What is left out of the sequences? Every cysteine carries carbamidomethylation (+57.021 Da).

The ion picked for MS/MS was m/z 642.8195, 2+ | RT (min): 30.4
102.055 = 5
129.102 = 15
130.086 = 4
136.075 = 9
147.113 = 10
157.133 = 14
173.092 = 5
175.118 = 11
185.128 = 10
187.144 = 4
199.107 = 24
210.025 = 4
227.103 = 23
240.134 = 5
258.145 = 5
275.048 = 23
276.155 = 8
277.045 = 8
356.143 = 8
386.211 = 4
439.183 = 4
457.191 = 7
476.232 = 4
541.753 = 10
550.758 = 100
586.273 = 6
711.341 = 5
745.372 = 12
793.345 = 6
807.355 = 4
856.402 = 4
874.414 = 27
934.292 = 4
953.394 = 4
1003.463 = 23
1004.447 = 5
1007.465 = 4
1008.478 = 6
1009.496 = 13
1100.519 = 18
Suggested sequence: IAPEETPAAEEK
Estimated probability: 99%
Runners-up: none found
Mods: none | Precursor mass error: -0.1 ppm | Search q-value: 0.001 | Protein match: Uncharacterized protein (AXG93_3751s1060, A0A176W0X1) | Location: 32-43 | Protein's organism: Marchantia polymorpha | Observed mass: 1283.624 Da | Stretches of unproven order: T6-A8, A9-E10
Matched peaks: [(102.055, "E immonium"), (129.102, "y1-H2O"), (130.086, "y1-NH3"), (147.113, "y1"), (157.133, "a2"), (185.128, "b2"), (199.107, "int. TP"), (227.103, "int. PE"), (240.134, "int. PAA"), (258.145, "y2-H2O"), (276.155, "y2"), (356.143, "int. PEE"), (457.191, "int. PEET"), (476.232, "y4"), (541.753, "y10-H2O++"), (550.758, "y10++"), (586.273, "y11++"), (745.372, "y7"), (856.402, "y8-H2O"), (874.414, "y8"), (1003.463, "y9"), (1100.519, "y10")]

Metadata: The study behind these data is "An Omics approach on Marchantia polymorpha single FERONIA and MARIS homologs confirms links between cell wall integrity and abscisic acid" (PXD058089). Taxonomy: Marchantia polymorpha. Recorded for this sample: run type: fraction series; material: thallus with rhizoids; pooled conditions: Tak-1, Tak-2, Mpfer-1, Mpmri-1; extract: strong cation exchange fractionation; fraction: SCX fraction 5. Protease used: trypsin. MS2 spectra: HCD, acquired on Q Exactive Plus.